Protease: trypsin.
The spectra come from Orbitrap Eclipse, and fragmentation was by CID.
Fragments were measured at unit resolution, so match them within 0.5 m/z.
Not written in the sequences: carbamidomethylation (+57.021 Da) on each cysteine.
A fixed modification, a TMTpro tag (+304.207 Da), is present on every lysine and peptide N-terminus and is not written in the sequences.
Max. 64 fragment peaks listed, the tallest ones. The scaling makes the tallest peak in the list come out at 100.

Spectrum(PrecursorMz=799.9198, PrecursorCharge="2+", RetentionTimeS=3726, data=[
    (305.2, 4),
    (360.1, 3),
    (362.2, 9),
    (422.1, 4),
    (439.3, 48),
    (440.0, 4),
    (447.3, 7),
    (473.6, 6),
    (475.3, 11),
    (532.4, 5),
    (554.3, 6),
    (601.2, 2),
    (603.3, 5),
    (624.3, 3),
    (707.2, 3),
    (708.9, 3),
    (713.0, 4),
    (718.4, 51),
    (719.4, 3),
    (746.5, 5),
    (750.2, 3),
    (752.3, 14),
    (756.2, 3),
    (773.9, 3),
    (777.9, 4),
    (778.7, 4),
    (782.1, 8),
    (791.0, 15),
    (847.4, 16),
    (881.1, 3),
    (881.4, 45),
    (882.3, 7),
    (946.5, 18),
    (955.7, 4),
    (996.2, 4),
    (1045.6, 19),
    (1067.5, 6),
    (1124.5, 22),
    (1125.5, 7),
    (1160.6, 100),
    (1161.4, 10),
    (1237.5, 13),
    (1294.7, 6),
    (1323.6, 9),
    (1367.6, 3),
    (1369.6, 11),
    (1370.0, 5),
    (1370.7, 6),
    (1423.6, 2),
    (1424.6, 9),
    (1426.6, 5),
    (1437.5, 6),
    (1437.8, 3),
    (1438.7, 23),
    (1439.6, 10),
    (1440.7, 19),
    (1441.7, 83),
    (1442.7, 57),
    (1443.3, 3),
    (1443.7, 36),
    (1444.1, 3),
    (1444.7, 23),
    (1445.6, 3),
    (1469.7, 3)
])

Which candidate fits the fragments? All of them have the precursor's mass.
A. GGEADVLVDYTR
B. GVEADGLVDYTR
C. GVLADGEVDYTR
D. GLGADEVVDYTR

D, which is GLGADEVVDYTR.

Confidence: 0.99
Peak labels: 362.2: b1, 422.1: y3-17, 439.3: y3, 447.3: a2, 475.3: b2, 532.4: b3, 554.3: y4, 603.3: b4, 718.4: b5, 719.4: b5 M+1, 752.3: y6, 791.0: p-18^2, 847.4: b6, 881.4: y7, 882.3: y7 M+1, 946.5: b7, 1045.6: b8, 1067.5: y9, 1124.5: y10, 1125.5: y10 M+1, 1160.6: b9, 1161.4: b9 M+1, 1237.5: y11, 1323.6: b10, 1424.6: b11